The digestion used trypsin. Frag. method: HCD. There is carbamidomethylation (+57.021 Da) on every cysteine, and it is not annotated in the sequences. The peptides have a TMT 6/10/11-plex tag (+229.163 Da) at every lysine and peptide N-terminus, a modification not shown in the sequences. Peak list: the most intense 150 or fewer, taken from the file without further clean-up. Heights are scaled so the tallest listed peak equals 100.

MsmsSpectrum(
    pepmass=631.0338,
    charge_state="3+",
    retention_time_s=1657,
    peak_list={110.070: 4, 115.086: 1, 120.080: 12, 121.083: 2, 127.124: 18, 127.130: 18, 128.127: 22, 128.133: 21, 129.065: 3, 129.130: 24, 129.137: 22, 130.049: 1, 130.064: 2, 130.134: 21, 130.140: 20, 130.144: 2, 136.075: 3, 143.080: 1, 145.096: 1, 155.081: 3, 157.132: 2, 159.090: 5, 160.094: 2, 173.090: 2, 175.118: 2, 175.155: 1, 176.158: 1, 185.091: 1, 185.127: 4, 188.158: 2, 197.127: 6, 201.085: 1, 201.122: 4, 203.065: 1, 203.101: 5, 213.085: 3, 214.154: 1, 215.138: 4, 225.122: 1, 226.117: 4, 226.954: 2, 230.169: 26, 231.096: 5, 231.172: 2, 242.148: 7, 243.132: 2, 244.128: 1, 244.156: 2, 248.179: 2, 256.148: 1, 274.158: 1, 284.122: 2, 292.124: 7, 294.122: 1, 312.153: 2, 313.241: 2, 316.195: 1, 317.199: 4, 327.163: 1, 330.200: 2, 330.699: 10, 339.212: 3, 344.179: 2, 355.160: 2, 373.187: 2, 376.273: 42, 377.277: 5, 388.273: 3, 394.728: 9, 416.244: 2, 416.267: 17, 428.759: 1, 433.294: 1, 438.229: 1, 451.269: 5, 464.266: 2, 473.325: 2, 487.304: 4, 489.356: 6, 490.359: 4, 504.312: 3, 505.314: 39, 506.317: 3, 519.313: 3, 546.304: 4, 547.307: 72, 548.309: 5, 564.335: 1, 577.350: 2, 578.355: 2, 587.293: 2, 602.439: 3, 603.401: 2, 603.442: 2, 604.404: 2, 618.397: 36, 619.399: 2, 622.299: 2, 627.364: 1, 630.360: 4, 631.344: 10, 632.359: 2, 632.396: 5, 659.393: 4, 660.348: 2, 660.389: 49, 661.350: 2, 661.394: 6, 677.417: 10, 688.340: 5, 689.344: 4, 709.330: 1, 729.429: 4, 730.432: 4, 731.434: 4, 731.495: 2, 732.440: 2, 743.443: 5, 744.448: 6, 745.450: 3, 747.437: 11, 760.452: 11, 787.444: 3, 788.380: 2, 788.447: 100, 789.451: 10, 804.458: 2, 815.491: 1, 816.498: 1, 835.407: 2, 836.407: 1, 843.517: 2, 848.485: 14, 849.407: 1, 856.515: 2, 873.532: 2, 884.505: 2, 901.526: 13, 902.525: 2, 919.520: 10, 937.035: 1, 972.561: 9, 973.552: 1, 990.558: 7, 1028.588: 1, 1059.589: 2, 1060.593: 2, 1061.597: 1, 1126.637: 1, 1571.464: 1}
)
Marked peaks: 376.273: y1 +K, 505.314: y2 +E, 618.397: y3 +L, 747.437: y4 +E, 848.485: y5 +T, 919.520: y6 +A, 990.558: y7 +A, 317.199: b1 +S, 416.267: b2 +V, 547.307: b3 +M, 660.389: b4 +L, 788.447: b5 +Q, 901.526: b6 +I, 972.561: b7 +A, 487.304: y2-H2O, 244.156: y2-H2O++, 729.429: y4-H2O, 884.505: b6-NH3, 1126.637: b9-H2O, 388.273: a2, 519.313: a3, 632.396: a4, 760.452: a5, 873.532: a6, 115.086: internal AA-CO, 143.080: internal AA, 145.096: internal AT-CO, 155.081: internal AT-H2O, 157.132: internal IA-CO, 173.090: internal AT, 185.127: internal IA, 203.101: internal TE-CO, 213.085: internal TE-H2O, 214.154: internal LQ-CO, 215.138: internal EL-CO, 225.122: internal EL-H2O, 226.117: internal AAT-H2O, 231.096: internal TE, 242.148: internal LQ, 243.132: internal EL, 244.128: internal AAT, 344.179: internal TEL, 373.187: internal MLQ, 230.169: whole tag, 127.124: reporter ion, 127.130: reporter ion, 128.127: reporter ion, 128.133: reporter ion, 129.130: reporter ion, 129.137: reporter ion, 130.134: reporter ion, 130.140: reporter ion, 130.144: reporter ion, 231.172: whole tag isotope, 377.277: y1 isotope, 506.317: y2 isotope, 548.309: b3 isotope, 619.399: y3 isotope, 661.394: b4 isotope, 730.432: y4-H2O isotope, 789.451: b5 isotope, 902.525: b6 isotope
Proposed peptide: SVMLQIAATELEK
Confidence: almost certain, 99%
Mods: only the fixed ones; Formula: C78[13C]8H149N17[15N]2O25S; Calculated monoisotopic mass: 1890.0902 Da; Precursor error: -5.6 ppm; Explained intensity: 75%; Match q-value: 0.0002